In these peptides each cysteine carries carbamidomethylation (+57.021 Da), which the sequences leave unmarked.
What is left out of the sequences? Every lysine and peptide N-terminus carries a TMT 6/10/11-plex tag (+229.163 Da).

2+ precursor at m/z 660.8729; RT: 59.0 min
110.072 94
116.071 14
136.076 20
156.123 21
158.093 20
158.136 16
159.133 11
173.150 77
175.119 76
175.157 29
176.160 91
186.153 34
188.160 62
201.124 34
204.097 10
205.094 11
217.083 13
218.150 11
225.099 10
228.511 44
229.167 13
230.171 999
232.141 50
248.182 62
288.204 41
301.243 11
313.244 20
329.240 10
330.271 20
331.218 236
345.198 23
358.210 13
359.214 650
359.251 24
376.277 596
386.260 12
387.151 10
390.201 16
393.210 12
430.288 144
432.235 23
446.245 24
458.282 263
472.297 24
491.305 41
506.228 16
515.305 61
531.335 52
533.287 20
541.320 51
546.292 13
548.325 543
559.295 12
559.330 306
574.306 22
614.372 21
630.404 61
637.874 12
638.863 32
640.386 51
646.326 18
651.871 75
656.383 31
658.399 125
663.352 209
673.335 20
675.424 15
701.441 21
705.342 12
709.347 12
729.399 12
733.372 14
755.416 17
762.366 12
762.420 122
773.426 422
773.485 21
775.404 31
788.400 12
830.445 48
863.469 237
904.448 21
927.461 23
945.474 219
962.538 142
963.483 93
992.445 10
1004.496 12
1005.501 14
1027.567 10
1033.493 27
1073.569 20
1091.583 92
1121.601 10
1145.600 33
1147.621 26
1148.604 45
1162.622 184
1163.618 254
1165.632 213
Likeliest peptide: EVTVDGDK 0.99
PTMs: only the fixed ones | Chemical formula: C51[13C]8H99N11[15N]2O20 | Calculated mass: 1319.7338 Da | Bonds covered: 7 of 7 | From protein: Ypt/Rab-type GTPase YPT7 (YPT7, P32939) | Species: Saccharomyces cerevisiae
Explained peaks:
- 201.124: int VT
- 230.171: cleaved tag
- 331.218: a1
- 359.214: b1
- 359.251: y1-NH3
- 376.277: y1
- 387.151: int VDGD
- 430.288: a2
- 432.235: y6²⁺
- 458.282: b2
- 491.305: y2
- 531.335: a3
- 541.320: b3-H2O
- 548.325: y3
- 559.330: b3
- 630.404: a4
- 640.386: b4-H2O
- 646.326: y4-NH3
- 651.871: p-H2O²⁺
- 658.399: b4
- 663.352: y4
- 755.416: b5-H2O
- 762.420: y5
- 773.426: b5
- 830.445: b6
- 863.469: y6
- 927.461: b7-H2O
- 945.474: b7
- 962.538: y7

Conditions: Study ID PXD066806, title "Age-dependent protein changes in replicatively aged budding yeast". This sample is of Saccharomyces cerevisiae origin. Conditions of this sample: strain: BY4743 (diploid); material: isolated nuclei. Proteins were cut into peptides with trypsin. The experiment used Q Exactive as its mass spectrometer.